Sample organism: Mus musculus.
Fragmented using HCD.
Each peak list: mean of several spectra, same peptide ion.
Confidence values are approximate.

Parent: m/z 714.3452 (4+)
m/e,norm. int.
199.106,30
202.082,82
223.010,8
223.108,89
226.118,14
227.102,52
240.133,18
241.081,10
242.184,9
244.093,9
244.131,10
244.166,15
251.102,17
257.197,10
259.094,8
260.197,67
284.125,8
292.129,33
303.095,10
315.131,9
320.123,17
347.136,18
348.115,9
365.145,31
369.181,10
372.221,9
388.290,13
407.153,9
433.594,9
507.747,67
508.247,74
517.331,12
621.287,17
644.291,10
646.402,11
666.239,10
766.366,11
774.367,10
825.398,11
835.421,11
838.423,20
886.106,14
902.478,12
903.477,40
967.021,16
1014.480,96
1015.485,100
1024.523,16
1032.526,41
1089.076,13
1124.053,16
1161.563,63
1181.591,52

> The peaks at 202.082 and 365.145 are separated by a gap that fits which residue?
A difference of 163.063 is observed; it matches tyrosine (Y), residue mass 163.063.

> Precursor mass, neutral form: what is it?
Taking the proton mass 1.00728 off the m/z and then multiplying by 4 gives 2853.352 Da.

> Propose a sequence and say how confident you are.
NSYQDAEDKKKEEKEEEEQEKLK
Conf.: 99%

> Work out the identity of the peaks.
b2+ (202.082), internal-SY-CO (223.108), internal-EE-H2O (241.081), y2-H2O+ (242.184), internal-QD (244.093), internal-DK (244.131), internal-SY (251.102), internal-KK (257.197), internal-EE (259.094), y2+ (260.197), internal-YQ (292.129), internal-QDA (315.131), b3-H2O+ (347.136), b3-NH3+ (348.115), b3+ (365.145), internal-DKK (372.221), y3+ (388.290), internal-YQD (407.153), y8-H2O++ (507.747), y8-NH3++ (508.247), y4+ (517.331), y12++ (774.367), y13++ (838.423), y14++ (902.478), y7+ (903.477), y8-NH3+ (1015.485), y8+ (1032.526), y18++ (1124.053), y9+ (1161.563), y19++ (1181.591)

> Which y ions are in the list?
y2, y3, y4, y7, y8, y9, y12, y13, y14, y18 and y19.

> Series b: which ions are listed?
b2 and b3.

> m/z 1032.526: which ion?
The ion at m/z 1032.526 is y8+, corresponding to the last 8 residues (EEEQEKLK), charge 1+.